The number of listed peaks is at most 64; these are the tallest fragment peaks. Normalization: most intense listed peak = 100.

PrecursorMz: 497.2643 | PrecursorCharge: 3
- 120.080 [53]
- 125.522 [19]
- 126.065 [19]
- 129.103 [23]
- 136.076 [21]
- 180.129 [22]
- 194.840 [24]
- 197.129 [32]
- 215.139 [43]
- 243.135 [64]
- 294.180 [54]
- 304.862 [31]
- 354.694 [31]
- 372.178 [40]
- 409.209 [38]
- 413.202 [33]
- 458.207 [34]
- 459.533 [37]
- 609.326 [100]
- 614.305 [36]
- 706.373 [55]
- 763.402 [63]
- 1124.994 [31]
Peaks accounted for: 120.080 (imm F), 129.103 (y1-H2O+), 215.139 (a2+), 243.135 (b2+), 294.180 (y2+), 372.178 (ELE internal), 409.209 (y3+), 413.202 (PSID internal), 609.326 (y5+), 614.305 (b5+), 706.373 (y6+), 763.402 (y7+)
Peptide: IELEEIGPSIDFK 99%
Modifications: none; Molecular formula: C68H108N14O23; Monoisotopic mass: 1488.7712 Da; Error: -0.1 ppm; Explained intensity: 67%; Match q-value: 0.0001; Precursor neutral mass: 1488.771 Da; Order not fixed by the main ion series: I1-E2, L3-E5, S9-I10, F12-K13

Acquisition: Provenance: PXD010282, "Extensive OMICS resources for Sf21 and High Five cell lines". Organisms in this study: Spodoptera frugiperda and Trichoplusia ni. Recorded for this sample: strain: High Five; material: cells; extract: tryptic peptides, high pH reversed-phase prefractionated; method: MaxQuant Andromeda peak list, HCD FTMS. Digestion: trypsin. Fragment peaks have been charge-reduced to 1+ wherever their charge could be determined.